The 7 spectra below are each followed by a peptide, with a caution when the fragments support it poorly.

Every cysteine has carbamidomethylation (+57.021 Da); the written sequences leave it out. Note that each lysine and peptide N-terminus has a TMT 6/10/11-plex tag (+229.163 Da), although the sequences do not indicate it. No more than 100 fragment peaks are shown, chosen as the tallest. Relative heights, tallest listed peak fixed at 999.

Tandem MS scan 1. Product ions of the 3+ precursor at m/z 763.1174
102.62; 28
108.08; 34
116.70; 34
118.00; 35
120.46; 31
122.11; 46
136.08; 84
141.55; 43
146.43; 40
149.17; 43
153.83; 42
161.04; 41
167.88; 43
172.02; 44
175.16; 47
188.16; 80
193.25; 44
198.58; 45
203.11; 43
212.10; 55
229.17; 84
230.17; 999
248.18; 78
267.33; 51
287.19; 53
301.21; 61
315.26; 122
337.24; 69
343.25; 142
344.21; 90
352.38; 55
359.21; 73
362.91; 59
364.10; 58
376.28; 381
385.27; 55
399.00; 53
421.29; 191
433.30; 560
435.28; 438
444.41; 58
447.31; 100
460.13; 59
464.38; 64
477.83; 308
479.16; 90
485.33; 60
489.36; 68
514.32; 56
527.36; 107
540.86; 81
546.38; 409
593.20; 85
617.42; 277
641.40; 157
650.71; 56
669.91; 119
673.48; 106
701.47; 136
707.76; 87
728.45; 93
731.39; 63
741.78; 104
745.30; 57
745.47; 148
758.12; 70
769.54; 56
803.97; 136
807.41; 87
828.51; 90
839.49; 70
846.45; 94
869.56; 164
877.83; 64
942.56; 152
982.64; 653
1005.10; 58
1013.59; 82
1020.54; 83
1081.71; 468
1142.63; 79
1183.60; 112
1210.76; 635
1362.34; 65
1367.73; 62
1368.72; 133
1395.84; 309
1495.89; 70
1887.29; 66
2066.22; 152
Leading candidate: NKPAIVEAGGM[Oxidation]QALGK [0.99]
Matched intensity: 58%
Peaks accounted for: 230.17 tag ion, 344.21 b1, 376.28 y1, 433.30 y2, 435.28 b4^2, 546.38 y3, 617.42 y4, 641.40 b8^2, 669.91 b9^2, 673.48 a2, 701.47 b2, 728.45 y5-NH3, 741.78 prec-CH4SO^3, 745.47 y5, 828.51 y6-CH4SO, 869.56 b4, 942.56 y8-CH4SO, 982.64 b5, 1013.59 y9-CH4SO, 1081.71 b6, 1142.63 y10-CH4SO, 1210.76 b7, 1395.84 b10

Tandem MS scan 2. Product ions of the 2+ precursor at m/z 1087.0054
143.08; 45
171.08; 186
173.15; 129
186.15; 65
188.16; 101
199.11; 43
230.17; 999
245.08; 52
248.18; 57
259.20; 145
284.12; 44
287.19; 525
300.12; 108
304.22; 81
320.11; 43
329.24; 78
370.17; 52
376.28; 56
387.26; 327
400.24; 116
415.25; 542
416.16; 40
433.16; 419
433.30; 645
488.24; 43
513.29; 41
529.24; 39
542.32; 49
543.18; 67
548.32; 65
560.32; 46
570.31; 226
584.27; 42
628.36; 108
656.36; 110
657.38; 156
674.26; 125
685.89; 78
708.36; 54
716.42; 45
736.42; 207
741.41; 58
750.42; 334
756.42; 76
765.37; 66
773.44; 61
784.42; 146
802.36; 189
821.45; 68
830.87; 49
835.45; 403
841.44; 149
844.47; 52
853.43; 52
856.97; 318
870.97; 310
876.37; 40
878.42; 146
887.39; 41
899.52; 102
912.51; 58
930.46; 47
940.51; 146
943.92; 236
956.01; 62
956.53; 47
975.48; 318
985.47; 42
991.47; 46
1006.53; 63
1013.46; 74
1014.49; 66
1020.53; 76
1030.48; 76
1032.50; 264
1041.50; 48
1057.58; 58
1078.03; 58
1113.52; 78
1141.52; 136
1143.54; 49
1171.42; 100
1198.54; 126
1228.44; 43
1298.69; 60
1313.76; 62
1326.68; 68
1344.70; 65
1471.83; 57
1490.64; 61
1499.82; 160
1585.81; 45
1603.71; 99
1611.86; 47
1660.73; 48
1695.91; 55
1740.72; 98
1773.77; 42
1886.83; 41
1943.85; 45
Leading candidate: GP[Oxidation]P[Oxidation]GP[Oxidation]P[Oxidation]GCQGPP[Oxidation]GCDGK [0.75]; else none of these [0.25]
Peaks accounted for: 230.17 tag ion, 259.20 a1, 284.12 internal-P[Oxidation]P[Oxidation]G, 287.19 b1, 376.28 y1, 400.24 b2, 433.30 y2, 513.29 b3, 542.32 a4, 543.18 internal-PP[Oxidation]GCD, 548.32 y3, 570.31 b4, 708.36 y4, 765.37 y5, 802.36 y13^2, 830.87 y14^2, 853.43 b7, 878.42 y6, 887.39 y15^2, 943.92 y16^2, 975.48 y7, 985.47 a8, 1013.46 b8, 1014.49 y8-H2O, 1032.50 y8, 1113.52 a9, 1141.52 b9, 1143.54 y9-NH3, 1198.54 b10, 1603.71 y13, 1660.73 y14, 1740.72 b15, 1773.77 y15, 1886.83 y16

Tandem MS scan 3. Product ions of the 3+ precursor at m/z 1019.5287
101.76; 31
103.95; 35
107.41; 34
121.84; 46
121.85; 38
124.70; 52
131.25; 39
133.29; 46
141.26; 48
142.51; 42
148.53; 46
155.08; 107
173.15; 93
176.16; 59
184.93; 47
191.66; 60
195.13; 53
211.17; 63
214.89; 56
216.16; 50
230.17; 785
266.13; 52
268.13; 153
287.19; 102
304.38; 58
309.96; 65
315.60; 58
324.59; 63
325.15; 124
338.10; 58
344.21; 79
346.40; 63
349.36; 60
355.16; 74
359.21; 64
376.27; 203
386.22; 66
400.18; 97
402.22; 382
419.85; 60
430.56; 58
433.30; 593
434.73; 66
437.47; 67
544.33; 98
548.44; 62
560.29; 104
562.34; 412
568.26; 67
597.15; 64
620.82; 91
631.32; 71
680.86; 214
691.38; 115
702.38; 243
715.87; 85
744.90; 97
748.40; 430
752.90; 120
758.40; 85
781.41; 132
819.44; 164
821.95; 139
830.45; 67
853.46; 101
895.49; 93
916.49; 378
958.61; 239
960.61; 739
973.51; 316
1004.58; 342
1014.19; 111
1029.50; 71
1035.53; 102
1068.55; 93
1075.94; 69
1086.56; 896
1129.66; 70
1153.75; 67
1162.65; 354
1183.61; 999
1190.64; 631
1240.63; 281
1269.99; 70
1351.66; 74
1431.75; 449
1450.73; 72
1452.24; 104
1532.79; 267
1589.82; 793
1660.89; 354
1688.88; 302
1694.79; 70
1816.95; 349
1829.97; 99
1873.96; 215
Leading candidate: no peptide assigned

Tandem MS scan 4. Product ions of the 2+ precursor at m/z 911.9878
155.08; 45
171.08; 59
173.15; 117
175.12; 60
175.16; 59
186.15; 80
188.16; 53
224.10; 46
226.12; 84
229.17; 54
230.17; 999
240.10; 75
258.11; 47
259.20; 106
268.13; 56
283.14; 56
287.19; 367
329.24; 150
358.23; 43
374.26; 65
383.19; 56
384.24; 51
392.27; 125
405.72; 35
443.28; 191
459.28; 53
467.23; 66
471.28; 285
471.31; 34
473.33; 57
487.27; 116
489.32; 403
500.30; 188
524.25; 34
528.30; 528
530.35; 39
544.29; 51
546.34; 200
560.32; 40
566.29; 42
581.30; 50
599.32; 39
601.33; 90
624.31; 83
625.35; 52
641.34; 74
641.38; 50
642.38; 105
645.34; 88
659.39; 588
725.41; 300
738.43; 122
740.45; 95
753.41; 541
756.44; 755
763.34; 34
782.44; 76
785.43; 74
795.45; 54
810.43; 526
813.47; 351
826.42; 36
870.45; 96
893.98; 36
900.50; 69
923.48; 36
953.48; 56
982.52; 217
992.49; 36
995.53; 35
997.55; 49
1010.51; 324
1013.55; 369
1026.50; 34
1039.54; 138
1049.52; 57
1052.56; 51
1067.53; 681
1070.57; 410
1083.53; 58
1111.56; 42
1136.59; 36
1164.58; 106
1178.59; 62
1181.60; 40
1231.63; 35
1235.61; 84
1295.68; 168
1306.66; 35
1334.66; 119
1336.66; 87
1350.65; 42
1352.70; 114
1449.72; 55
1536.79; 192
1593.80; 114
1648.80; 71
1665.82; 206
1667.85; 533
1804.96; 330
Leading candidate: GPSGPQGP[Oxidation]SGPP[Oxidation]GP[Oxidation]K [0.75]; else none of these [0.25]
Peaks accounted for: 155.08 internal-GP, 171.08 internal-GP[Oxidation], 226.12 internal-PQ, 230.17 tag ion, 240.10 internal-GP[Oxidation]S-H2O, 258.11 internal-GP[Oxidation]S, 259.20 a1, 268.13 internal-GPP[Oxidation], 283.14 internal-GPQ, 287.19 b1, 384.24 b2, 443.28 a3, 467.23 internal-PSGPQ, 471.28 b3, 471.31 y2-H2O, 489.32 y2, 500.30 a4, 524.25 internal-PSGPQG, 528.30 b4, 546.34 y3, 625.35 b5, 641.38 y4-H2O, 659.39 y4, 725.41 a6, 753.41 b6, 756.44 y5, 782.44 a7, 810.43 b7, 813.47 y6, 900.50 y7, 923.48 b8, 982.52 a9, 992.49 b9-H2O, 995.53 y8-H2O, 1010.51 b9, 1013.55 y8, 1039.54 a10, 1049.52 b10-H2O, 1052.56 y9-H2O, 1067.53 b10, 1070.57 y9, 1136.59 a11, 1164.58 b11, 1181.60 y10-NH3, 1295.68 y11, 1306.66 a13, 1334.66 b13, 1352.70 y12, 1536.79 y14

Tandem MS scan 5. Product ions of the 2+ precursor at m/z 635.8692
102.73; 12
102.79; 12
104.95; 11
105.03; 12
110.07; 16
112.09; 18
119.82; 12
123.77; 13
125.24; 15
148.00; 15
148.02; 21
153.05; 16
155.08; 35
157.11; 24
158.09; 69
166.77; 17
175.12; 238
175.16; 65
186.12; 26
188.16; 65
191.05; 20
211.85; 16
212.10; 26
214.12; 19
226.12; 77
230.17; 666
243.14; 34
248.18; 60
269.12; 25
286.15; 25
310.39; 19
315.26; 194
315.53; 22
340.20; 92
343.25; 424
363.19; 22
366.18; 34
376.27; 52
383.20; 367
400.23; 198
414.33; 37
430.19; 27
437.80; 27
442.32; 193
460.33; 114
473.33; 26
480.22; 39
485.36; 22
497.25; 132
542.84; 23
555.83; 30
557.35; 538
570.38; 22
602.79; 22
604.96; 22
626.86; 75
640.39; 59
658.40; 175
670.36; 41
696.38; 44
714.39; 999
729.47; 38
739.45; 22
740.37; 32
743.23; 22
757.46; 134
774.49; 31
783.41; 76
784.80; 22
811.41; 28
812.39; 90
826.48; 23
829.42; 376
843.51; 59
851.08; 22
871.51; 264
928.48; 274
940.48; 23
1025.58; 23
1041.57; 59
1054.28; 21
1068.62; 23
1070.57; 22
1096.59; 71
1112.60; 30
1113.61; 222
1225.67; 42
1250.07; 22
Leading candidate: LVN[Deamidated]TVNPGAR [0.99]
Matched intensity: 77%
Peaks accounted for: 112.09 immonium R-NH3, 155.08 internal-PG, 157.11 y1-H2O, 158.09 y1-NH3, 175.12 y1, 186.12 internal-VN-CO, 212.10 internal-NP, 214.12 internal-VN, 226.12 internal-PGA, 230.17 tag ion, 269.12 internal-NPG, 286.15 y3-NH3, 315.26 a1, 343.25 b1, 383.20 y4-NH3, 400.23 y4, 414.33 a2, 430.19 internal-N[Deamidated]TVN, 442.32 b2, 497.25 y5-NH3, 557.35 b3, 626.86 prec-H2O^2, 640.39 b4-H2O, 658.40 b4, 696.38 y7-H2O, 714.39 y7, 729.47 a5, 739.45 b5-H2O, 757.46 b5, 811.41 y8-H2O, 812.39 y8-NH3, 829.42 y8, 843.51 a6, 871.51 b6, 928.48 y9, 1025.58 b8

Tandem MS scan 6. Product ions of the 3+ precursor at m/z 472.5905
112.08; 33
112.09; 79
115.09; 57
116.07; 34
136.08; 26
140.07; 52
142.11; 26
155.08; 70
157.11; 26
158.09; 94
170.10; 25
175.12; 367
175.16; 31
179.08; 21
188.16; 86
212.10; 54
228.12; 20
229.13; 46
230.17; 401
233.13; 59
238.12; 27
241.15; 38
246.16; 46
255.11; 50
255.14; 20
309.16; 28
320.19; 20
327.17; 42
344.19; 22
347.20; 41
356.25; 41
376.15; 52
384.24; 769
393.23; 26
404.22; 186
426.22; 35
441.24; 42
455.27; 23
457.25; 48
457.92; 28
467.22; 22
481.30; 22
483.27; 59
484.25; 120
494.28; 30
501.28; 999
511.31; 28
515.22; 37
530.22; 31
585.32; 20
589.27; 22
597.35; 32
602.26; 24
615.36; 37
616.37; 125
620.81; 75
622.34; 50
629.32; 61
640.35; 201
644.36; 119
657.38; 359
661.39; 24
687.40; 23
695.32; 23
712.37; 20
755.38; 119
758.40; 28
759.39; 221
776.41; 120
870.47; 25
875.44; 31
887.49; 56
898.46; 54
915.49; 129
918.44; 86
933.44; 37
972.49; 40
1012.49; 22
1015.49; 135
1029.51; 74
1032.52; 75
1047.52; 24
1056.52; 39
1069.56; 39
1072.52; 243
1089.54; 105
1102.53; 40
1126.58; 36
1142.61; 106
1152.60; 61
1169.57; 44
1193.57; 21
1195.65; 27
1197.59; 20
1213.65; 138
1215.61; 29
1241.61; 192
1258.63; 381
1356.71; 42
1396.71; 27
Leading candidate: PGPYDRPGTAR [0.99]
Matched intensity: 65%
Peaks accounted for: 112.09 immonium R-NH3, 136.08 immonium Y, 155.08 internal-GP, 157.11 y1-H2O, 158.09 y1-NH3, 175.12 y1, 229.13 y2-NH3, 230.17 tag ion, 246.16 y2, 320.19 y6-H2O^2, 327.17 internal-PGTA, 347.20 y3, 356.25 a2, 376.15 internal-PYD, 384.24 b2, 404.22 y4, 481.30 b3, 483.27 y5-H2O, 484.25 y5-NH3, 501.28 y5, 616.37 a4, 640.35 y6-NH3, 644.36 b4, 657.38 y6, 755.38 y7-NH3, 759.39 b5, 887.49 a6, 898.46 b6-NH3, 915.49 b6, 918.44 y8-NH3, 1015.49 y9-NH3, 1032.52 y9, 1069.56 b8, 1072.52 y10-NH3, 1089.54 y10, 1152.60 b9-H2O

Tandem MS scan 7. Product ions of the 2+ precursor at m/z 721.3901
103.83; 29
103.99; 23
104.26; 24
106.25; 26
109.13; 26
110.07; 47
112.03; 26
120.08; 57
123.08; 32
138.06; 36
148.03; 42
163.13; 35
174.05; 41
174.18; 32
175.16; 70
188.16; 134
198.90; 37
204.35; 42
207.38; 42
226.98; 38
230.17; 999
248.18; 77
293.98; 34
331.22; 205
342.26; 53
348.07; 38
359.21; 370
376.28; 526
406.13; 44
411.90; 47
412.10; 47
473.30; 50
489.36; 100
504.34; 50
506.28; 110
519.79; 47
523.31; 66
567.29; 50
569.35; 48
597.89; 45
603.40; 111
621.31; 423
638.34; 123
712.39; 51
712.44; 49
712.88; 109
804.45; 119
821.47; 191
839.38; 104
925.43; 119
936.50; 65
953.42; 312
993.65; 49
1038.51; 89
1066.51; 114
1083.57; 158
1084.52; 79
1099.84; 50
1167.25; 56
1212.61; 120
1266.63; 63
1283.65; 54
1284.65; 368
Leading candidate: EFDW[Dioxidation]NLK [0.90]
Matched intensity: 64%
Peaks accounted for: 120.08 immonium F, 230.17 tag ion, 331.22 a1, 359.21 b1, 376.28 y1, 489.36 y2, 506.28 b2, 603.40 y3, 621.31 b3, 712.39 prec-H2O^2, 712.88 prec-NH3^2, 804.45 y4-NH3, 821.47 y4, 839.38 b4, 925.43 a5, 936.50 y5, 953.42 b5, 1038.51 a6, 1066.51 b6, 1083.57 y6

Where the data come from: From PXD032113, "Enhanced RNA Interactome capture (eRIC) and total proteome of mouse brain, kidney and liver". The sample was taken from Mus musculus. Digest: trypsin. Run on Orbitrap Fusion Lumos.